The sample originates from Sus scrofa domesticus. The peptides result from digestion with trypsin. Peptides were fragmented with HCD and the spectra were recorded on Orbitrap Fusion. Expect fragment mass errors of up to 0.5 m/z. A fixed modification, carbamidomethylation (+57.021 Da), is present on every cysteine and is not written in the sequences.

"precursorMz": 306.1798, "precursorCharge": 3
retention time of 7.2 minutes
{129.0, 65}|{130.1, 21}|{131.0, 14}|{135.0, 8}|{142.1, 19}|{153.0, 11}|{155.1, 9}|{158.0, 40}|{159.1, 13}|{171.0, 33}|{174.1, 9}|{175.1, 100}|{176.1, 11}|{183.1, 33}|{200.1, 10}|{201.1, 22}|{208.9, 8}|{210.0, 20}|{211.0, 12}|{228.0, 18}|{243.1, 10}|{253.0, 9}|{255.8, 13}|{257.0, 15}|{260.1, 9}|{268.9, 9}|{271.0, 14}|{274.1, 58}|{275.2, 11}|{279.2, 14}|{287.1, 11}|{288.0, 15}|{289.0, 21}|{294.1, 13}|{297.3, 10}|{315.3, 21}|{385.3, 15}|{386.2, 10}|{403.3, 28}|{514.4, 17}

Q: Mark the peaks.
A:
y1 175.1
y2 274.1
y3 403.3
b2 228.0
b3 315.3
b5 514.4
a2 200.1
a3 287.1
b3²⁺ or y1-NH3 158.0

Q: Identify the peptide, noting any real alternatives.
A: KVSAQEVR (very high, 99%)

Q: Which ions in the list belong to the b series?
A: b2, b3 and b5.